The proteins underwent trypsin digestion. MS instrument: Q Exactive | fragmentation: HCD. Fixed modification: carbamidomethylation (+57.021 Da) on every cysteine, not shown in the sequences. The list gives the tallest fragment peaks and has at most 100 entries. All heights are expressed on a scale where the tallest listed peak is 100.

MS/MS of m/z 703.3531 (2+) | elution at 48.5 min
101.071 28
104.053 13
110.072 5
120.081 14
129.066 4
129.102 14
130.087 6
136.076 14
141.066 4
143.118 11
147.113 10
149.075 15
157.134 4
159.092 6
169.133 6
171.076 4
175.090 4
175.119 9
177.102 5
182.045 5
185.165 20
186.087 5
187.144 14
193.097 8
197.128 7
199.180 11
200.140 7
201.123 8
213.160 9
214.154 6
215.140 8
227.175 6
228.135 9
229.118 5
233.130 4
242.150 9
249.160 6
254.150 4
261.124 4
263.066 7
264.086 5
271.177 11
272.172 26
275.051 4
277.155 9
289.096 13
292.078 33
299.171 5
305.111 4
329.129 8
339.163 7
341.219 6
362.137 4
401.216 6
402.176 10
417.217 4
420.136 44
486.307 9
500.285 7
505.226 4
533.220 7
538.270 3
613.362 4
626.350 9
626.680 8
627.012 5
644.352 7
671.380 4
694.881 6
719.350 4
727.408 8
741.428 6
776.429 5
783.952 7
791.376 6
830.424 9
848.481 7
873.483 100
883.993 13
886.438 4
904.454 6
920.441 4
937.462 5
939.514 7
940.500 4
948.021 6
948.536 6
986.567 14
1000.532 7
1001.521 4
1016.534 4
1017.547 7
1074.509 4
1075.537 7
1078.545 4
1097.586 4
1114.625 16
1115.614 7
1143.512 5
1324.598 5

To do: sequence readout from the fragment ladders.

Precursor neutral mass is 1404.692 Da (m/z 703.3531, charge state 2+).

The y ions, taken from the C-terminus, build up from water plus a proton (19.018):
y1 175.119: +156.101 = R
y2 272.172: +97.053 = P
y3 401.216: +129.044 = E
y4 500.285: +99.069 = V
y5 613.362: +113.077 = L/I
y6 776.429: +163.067 = Y
y7 873.483: +97.054 = P
y8 986.567: +113.084 = L/I
y9 1114.625: +128.058 = Q
MH+ - last y ion: 291.07 = maybe C(+57.02) + M; order not shown

For the b series, read from the N-terminus and start from a proton (1.007):
b2 292.078: +291.071 = maybe C(+57.02) + M; order not shown
b3 420.136: +128.058 = Q
b4 533.220: +113.084 = L/I

Together the steps give (291.071 Da)QLPYLVEPR, with each open stretch written as its mass. L = Leu or Ile.

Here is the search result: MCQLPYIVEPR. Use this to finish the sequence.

The gap of 291.071 is MC(+57.02), calculated 291.071.
The peptide's calculated mass is 1404.689 Da.

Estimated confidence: 99%
Assignments:
873.483: y7
420.136: b3
292.078: b2
101.071: immonium Q
272.172: y2
1114.625: y9
136.076: immonium Y
986.567: y8
104.053: immonium M
175.119: y1
533.220: b4
500.285: y4
401.216: y3
264.086: a2
776.429: y6
613.362: y5
505.226: a4